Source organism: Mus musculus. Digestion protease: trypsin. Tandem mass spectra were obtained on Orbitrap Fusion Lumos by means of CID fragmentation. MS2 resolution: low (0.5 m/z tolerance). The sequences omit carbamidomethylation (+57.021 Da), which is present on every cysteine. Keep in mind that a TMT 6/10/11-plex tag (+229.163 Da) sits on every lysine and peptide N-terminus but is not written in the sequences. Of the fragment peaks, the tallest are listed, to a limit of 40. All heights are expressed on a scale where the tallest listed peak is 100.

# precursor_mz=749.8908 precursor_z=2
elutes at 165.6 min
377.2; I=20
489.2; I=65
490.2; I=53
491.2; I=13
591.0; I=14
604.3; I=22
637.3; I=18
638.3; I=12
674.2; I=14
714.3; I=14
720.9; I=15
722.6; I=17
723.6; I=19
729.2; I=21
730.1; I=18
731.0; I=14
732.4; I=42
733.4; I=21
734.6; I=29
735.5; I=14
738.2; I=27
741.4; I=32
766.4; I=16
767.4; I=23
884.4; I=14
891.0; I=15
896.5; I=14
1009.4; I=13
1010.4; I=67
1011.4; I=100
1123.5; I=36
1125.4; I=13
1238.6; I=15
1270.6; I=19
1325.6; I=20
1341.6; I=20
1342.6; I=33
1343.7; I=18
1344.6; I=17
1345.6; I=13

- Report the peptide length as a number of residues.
  10 residues long.

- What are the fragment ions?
  y4 (489.2) | y5 +D (604.3) | y8 +FEE (1009.4) | b1 +F (377.2) | b3 +LF (637.3) | b4 +E (766.4) | b6 +ED (1010.4)

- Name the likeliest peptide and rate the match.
  FLFEEDNLSR [99%]